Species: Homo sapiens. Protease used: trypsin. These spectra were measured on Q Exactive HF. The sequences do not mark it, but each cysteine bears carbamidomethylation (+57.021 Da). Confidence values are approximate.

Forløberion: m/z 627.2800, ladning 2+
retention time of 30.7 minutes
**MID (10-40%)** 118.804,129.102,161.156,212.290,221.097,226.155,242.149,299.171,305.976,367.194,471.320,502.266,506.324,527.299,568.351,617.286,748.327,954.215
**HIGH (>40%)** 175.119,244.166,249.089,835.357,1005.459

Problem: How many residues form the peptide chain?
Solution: The peptide is 13 residues long.

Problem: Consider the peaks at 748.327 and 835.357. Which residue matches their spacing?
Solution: Between the peaks lies a gap of 87.030, matching serine (S), for which the residue mass is 87.032.

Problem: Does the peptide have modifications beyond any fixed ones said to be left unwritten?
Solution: Yes, it is modified: oxidation on M1.

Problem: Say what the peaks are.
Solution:
| m/z | ion |
|---|---|
| 244.166 | y2 +PK |
| 502.266 | y6 |
| 617.286 | y7 +D |
| 748.327 | y8 +M |
| 835.357 | y9 +S |
| 1005.459 | y11 +GL |
| 249.089 | b2 +M(+15.99)T |
| 129.102 | y1-H2O |
| 226.155 | y2-H2O |
| 221.097 | a2 |

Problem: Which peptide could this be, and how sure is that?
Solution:
  M(+15.99)TGLSMDGGGSPK | 99%

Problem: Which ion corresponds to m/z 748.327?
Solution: The signal at m/z 748.327 is annotated y8: the last 8 residues (MDGGGSPK), charge 1+.

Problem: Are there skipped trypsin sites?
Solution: No site was missed.

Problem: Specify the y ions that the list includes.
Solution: y2, y6, y7, y8, y9 and y11.